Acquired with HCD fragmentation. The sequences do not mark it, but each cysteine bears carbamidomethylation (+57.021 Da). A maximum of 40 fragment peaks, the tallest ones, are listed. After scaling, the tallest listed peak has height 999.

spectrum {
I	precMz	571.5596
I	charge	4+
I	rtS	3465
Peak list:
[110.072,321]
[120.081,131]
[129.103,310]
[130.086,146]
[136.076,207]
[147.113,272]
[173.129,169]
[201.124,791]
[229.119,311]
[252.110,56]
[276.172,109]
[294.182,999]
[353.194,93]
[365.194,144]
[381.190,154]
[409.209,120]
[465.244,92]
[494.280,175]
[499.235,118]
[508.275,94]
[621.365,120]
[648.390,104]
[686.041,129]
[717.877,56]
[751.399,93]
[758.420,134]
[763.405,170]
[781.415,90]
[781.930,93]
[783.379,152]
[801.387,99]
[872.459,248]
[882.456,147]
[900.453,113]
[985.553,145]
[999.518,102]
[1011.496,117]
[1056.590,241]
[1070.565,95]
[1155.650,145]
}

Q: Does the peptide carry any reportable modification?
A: No, there is none to report.

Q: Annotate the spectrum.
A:
147.113	y1 +K
294.182	y2 +F
409.209	y3 +D
508.275	y4 +V
621.365	y5 +I
758.420	y6 +H
872.459	y7 +N
985.553	y8 +I
1056.590	y9 +A
1155.650	y10 +V
781.415	y14++
229.119	b2 +VE
763.405	b15++
129.103	y1-H2O
130.086	y1-NH3
276.172	y2-H2O
1011.496	b10-H2O
201.124	a2
252.110	internal NH
365.194	internal INH
381.190	internal TAAH
465.244	internal HIVD
110.072	imm(H)
120.081	imm(F)
136.076	imm(Y)

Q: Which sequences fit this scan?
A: VETAAHLGYSVVAINHIVDFK (almost certain)

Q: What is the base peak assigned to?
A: The m/z 294.182 peak is y2, meaning the last 2 residues (FK), charge 1+.

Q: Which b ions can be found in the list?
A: b2 and b15.